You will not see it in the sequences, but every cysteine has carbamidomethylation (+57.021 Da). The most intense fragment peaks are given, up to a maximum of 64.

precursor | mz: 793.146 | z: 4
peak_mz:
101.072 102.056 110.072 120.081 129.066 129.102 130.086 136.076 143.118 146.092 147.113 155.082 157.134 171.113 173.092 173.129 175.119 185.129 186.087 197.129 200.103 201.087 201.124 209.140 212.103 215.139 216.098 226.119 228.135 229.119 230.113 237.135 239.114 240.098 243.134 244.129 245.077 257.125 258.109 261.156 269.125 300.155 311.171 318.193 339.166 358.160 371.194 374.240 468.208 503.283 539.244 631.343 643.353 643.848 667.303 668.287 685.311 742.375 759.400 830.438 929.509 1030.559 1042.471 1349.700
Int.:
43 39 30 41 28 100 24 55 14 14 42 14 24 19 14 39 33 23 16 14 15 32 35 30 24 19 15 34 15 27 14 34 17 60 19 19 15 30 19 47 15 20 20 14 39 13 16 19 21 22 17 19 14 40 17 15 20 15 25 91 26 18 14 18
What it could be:
1. QQVEAELEDVADKLEEQGGATVAQQELNK (0.90)
Molecular formula: C132H217N37O53
Monoisotopic mass: 3168.5422 Da
Share of listed intensity explained: 53%
Backbone bonds with an ion: 12 of 28
Order not fixed by the main ion series: V3-E6, L7-D9, V10-A20
Interpreted peaks: y1 (147.113), y2 (261.156), y3 (374.240), y4 (503.283), y5 (631.343), y6 (759.400), y7 (830.438), y8 (929.509), y9 (1030.559), b2 (257.125), b6 (685.311), b9 (1042.471), y1-18 (129.102), y1-17 (130.086), y2-17 (244.129), y6-17 (742.375), b2-18 (239.114), b2-17 (240.098), b3-17 (339.166), b4-17 (468.208), b5-17 (539.244), b6-18 (667.303), b6-17 (668.287), a1 (101.072), int(GGA) (186.087), int(GAT-18) (212.103), int(GAT) (230.113), int(VEA) (300.155), int(LED) (358.160), int(QEL) (371.194), imm. E (102.056)

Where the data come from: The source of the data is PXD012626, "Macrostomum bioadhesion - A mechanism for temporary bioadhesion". The sample is from Macrostomum lignano. Experimental condition: strain: DV1. Peptides were produced with trypsin as the protease. Instrument: Q Exactive (fragmentation by HCD).